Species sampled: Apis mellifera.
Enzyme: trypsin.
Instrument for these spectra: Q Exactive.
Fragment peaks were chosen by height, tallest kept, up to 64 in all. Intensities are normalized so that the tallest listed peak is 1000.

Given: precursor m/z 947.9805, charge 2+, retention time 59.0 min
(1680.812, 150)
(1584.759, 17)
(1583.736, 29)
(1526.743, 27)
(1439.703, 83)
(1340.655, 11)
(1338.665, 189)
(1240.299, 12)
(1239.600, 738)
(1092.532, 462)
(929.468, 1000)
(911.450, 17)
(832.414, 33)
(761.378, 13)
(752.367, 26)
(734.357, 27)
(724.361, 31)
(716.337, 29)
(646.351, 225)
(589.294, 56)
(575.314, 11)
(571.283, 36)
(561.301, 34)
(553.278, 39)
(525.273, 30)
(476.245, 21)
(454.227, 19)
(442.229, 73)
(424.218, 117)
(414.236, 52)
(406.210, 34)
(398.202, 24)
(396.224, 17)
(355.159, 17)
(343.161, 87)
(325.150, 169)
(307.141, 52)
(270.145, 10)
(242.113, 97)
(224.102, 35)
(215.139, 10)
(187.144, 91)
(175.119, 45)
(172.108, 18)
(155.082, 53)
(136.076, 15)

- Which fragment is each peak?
  136.08 is imm Y, 155.08 is int. PG, 175.12 is y1, 187.14 is a2, 215.14 is b2, 224.10 is int. PGS-18, 242.11 is int. PGS, 343.16 is int. PGST, 355.16 is int. PADA, 442.23 is int. PGSTV, 454.23 is int. PADAV, 476.25 is y4, 575.31 is y5, 589.29 is int. PGSTVF, 646.35 is y6, 761.38 is y7, 832.41 is y8, 911.45 is y9-18, 929.47 is y9, 1092.53 is y10, 1239.60 is y11, 1338.67 is y12, 1439.70 is y13, 1526.74 is y14, 1680.81 is y16

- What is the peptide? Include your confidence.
  TIPGSTVFYPADAVATER
P(correct): 99%
Lower-ranked matches: -

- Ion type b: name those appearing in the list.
  b2.

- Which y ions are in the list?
  y1, y4, y5, y6, y7, y8, y9, y10, y11, y12, y13, y14 and y16.

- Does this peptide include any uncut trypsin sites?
  The peptide contains none.

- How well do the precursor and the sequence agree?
  Theoretical m/z = 947.9809, thus error = -0.4 ppm.